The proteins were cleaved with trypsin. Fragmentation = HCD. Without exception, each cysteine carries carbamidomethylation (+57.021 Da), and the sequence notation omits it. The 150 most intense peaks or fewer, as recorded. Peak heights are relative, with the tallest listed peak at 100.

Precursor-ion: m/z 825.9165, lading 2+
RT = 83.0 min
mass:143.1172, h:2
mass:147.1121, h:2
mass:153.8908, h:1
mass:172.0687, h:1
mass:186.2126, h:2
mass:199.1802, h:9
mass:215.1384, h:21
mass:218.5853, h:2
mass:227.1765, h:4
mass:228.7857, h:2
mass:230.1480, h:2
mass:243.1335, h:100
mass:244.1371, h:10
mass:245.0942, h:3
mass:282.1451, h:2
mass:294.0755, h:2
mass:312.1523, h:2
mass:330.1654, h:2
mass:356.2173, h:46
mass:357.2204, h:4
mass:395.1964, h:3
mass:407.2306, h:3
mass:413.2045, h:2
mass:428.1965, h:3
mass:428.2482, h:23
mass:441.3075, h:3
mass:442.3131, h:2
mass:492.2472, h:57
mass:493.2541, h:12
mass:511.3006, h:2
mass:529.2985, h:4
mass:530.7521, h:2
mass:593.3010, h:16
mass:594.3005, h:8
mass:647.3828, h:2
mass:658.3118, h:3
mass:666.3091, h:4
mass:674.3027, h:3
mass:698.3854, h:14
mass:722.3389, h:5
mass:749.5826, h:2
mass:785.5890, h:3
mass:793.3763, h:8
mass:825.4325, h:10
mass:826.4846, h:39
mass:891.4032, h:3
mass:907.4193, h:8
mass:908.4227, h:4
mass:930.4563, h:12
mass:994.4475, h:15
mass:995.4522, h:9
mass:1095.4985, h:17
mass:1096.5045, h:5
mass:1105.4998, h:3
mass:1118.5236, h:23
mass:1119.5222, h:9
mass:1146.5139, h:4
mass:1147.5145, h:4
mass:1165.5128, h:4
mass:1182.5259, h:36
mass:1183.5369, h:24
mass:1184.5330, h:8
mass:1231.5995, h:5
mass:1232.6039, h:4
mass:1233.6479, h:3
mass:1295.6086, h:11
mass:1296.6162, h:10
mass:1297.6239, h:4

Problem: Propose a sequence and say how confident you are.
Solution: LEILSTSNAETPM(ox)TK
Probability: 99%

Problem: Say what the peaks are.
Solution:
| m/z | ion |
|---|---|
| 147.1121 | y1 |
| 199.1802 | internal-IL-CO |
| 215.1384 | a2 |
| 227.1765 | internal-IL |
| 230.1480 | y2-H2O |
| 243.1335 | b2 |
| 244.1371 | b2 M+1 |
| 245.0942 | internal-PM(ox) |
| 356.2173 | b3 |
| 357.2204 | b3 M+1 |
| 395.1964 | y3 |
| 428.2482 | y4-CH4SO |
| 492.2472 | y4 |
| 493.2541 | y4 M+1 |
| 529.2985 | y5-CH4SO |
| 593.3010 | y5 |
| 594.3005 | y5 M+1 |
| 722.3389 | y6 |
| 793.3763 | y7 |
| 907.4193 | y8 |
| 908.4227 | y8 M+1 |
| 930.4563 | y9-CH4SO |
| 994.4475 | y9 |
| 995.4522 | y9 M+1 |
| 1095.4985 | y10 |
| 1096.5045 | y10 M+1 |
| 1118.5236 | y11-CH4SO |
| 1119.5222 | y11-CH4SO M+1 |
| 1165.5128 | y11-NH3 |
| 1182.5259 | y11 |
| 1183.5369 | y11 M+1 |
| 1184.5330 | y11 M+2 |
| 1295.6086 | y12 |
| 1296.6162 | y12 M+1 |
| 1297.6239 | y12 M+2 |

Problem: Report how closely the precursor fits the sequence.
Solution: The error is +0.1 ppm, given a calculated m/z of 825.9164.

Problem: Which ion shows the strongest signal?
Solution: m/z 243.1335: b2, the first 2 residues (LE), charge 1+.

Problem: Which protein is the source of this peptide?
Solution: Superoxide dismutase (B9G79_07175, A0A1Z3N7C8, Bdellovibrio bacteriovorus), residues 134 to 148.